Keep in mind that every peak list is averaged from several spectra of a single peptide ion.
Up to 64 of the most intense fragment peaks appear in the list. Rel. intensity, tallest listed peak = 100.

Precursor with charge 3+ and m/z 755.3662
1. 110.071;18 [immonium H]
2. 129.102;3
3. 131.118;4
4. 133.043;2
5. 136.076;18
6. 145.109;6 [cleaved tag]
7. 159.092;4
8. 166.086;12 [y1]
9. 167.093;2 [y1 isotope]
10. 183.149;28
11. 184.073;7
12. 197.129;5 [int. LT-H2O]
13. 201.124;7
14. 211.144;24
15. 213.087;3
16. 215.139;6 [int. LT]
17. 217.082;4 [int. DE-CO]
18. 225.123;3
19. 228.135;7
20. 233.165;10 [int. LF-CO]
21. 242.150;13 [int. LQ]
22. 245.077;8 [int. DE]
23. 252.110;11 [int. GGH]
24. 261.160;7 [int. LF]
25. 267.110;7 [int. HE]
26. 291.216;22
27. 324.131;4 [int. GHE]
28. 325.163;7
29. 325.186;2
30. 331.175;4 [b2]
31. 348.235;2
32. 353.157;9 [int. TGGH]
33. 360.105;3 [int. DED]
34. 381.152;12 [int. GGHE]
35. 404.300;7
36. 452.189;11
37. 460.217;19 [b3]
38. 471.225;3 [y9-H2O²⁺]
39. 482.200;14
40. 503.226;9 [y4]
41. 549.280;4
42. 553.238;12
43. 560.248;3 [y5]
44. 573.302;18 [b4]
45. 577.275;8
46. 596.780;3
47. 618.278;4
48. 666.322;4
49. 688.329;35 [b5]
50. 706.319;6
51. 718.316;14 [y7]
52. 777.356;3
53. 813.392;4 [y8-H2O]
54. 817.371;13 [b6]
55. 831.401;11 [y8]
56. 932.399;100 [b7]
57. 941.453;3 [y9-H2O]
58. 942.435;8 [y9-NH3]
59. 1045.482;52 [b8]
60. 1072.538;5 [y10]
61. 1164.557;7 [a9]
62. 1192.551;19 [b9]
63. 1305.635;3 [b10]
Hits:
1) (itraq4)-GEELDEDLFLQLTGGHEAF, 99%
Modifications: an iTRAQ 4-plex tag on the N-terminus
Formula: C98[13C]3H150N23[15N]O35
Share of listed intensity explained: 68%

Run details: The sample was taken from Plasmodium falciparum. Which fragmentation method? HCD.